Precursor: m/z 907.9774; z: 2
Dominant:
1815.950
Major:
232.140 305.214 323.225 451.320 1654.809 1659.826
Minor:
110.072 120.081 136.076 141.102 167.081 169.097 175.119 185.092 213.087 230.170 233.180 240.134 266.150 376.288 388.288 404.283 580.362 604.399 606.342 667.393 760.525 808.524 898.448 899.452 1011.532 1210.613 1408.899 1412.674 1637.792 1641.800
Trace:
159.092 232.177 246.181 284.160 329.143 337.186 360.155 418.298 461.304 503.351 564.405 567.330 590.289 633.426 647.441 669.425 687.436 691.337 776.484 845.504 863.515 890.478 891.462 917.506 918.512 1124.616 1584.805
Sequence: [+304.2071]-VSDYEILTGSVDGR (secure, 99%)
PTMs: a TMTpro tag on the N-terminus
Elemental formula: C72[13C]7H128N18[15N]2O28
Backbone bonds with an ion: 8 of 13
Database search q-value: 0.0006
Source protein: WD repeat domain-containing protein 83 (WDR83, A0A9F2QTL0)
Location: 161-174
Species: Python bivittatus
Residues the ladder does not order: S2-D3, Y4-E5, G9-D12
Fragment annotation:
m/z 175.119: y1
m/z 232.140: y2
m/z 590.289: y6
m/z 691.337: y7
m/z 917.506: y9
m/z 404.283: b1
m/z 606.342: b3
m/z 898.448: b5
m/z 1011.532: b6
m/z 1124.616: b7
m/z 376.288: a1
m/z 136.076: immonium Y
m/z 305.214: whole tag
m/z 899.452: b5 isotope
m/z 918.512: y9 isotope

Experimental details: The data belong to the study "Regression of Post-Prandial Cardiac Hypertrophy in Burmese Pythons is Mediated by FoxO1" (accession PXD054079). The material is from Python bivittatus. Sample conditions: material: heart ventricle tissue; mixed: pooled feeding timepoints (TMT multiplex). Digested with trypsin. Acquisition was done on Q Exactive HF-X. Fragments with a clear isotope pattern were recalculated as singly charged ions.